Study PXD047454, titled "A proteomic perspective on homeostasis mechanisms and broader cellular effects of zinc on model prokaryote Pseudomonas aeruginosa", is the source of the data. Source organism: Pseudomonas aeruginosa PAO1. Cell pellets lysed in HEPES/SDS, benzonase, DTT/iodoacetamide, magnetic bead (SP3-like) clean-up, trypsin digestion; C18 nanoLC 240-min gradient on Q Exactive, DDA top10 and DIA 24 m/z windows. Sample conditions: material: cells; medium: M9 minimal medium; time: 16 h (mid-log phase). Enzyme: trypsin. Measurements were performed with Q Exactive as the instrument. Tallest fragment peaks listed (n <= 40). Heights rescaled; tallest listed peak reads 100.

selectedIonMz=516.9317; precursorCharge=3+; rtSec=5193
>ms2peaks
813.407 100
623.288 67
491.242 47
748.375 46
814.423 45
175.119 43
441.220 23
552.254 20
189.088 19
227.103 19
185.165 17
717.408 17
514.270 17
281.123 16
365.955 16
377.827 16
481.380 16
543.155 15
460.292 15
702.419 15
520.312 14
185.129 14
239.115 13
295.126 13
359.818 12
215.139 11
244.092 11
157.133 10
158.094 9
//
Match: THGQQALPTTFGYK (prob. 90%)
Calculated monoisotopic mass: 1547.7732 Da
Share of listed intensity explained: 31%
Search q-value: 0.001
Species: Pseudomonas aeruginosa
Identified fragments: 239.12 is b2, 514.27 is y4, 552.25 is b5, 623.29 is b6, 813.41 is y7